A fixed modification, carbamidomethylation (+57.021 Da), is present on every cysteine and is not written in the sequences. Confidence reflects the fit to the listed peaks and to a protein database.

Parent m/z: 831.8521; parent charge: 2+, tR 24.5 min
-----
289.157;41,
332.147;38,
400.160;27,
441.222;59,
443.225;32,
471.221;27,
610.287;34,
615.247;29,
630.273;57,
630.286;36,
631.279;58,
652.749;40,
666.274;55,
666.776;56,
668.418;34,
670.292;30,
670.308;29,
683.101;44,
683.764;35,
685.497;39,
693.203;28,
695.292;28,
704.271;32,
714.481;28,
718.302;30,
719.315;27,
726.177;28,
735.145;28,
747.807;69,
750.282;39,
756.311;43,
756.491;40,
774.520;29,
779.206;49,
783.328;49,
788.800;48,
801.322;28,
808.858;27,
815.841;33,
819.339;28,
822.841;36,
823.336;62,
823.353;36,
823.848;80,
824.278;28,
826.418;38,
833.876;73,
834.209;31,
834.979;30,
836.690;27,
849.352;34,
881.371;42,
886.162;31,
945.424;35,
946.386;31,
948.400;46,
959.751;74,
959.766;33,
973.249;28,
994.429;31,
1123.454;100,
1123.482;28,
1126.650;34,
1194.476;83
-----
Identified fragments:
y2 +NR	289.157
y5 +PED	630.286
y8 +NYS	994.429
y9 +E	1123.454
y10 +A	1194.476
y11 2+ +H	666.274
y12 2+ +Y	747.807
b7	783.328
b8 +Y	946.386
b11 2+ +SPE	630.273
p-H2O 2+	822.841
p-NH3 2+	823.353
y11 2+ iso1	666.776
p-H2O 2+ iso1	823.336
Top hit: PAYHAENYSPEDNR
Match confidence: 99%
Modified residues: none
Mass error: -10.4 ppm
Matched intensity: 29%
Backbone bonds with an ion: 10 of 13
Residues the ladder does not order: P1-A2, P10-E11, N13-R14

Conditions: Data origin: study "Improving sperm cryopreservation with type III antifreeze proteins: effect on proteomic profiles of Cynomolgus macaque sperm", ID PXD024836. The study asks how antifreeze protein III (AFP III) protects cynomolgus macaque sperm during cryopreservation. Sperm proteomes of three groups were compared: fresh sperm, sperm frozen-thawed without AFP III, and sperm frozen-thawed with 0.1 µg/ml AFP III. Conditions of this sample: organism: Macaca fascicularis; material: sperm. Digestion was done with trypsin. Acquisition was done on timsTOF Pro.